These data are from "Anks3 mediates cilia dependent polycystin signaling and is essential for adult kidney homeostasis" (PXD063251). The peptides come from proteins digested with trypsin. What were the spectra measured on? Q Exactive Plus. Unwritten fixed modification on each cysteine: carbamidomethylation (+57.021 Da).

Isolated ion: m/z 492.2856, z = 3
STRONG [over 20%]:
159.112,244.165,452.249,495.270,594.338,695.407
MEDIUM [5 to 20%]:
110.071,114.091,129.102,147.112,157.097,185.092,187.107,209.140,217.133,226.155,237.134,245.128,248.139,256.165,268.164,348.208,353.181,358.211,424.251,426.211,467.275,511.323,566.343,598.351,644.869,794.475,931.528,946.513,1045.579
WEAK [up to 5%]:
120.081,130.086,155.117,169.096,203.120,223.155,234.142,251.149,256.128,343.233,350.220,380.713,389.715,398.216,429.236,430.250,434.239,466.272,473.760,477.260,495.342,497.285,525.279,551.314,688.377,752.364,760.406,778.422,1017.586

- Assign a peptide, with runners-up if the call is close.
  * SVPFIHVPSPAVPK, very strong

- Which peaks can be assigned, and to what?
  147.112 -> y1 | 244.165 -> y2 | 343.233 -> y3 | 511.323 -> y5 | 256.165 -> y5^2+ | 598.351 -> y6 | 695.407 -> y7 | 348.208 -> y7^2+ | 794.475 -> y8 | 931.528 -> y9 | 466.272 -> y9^2+ | 644.869 -> y12^2+ | 430.250 -> y12^3+ | 187.107 -> b2 | 129.102 -> y1-H2O | 130.086 -> y1-NH3 | 226.155 -> y2-H2O | 169.096 -> b2-H2O | 946.513 -> b9-H2O | 473.760 -> b9-H2O^2+ | 159.112 -> a2 | 157.097 -> internal PS-CO | 185.092 -> internal PS | 209.140 -> internal HV-CO | 217.133 -> internal PF-CO | 223.155 -> internal IH-CO | 237.134 -> internal HV | 245.128 -> internal PF | 251.149 -> internal IH | 256.128 -> internal SPA | 268.164 -> internal PAV | 350.220 -> internal IHV | 353.181 -> internal PSPA | 358.211 -> internal PFI | 398.216 -> internal FIH | 452.249 -> internal PSPAV | 495.270 -> internal PFIH | 497.285 -> internal FIHV | 594.338 -> internal PFIHV | 110.071 -> H immonium | 120.081 -> F immonium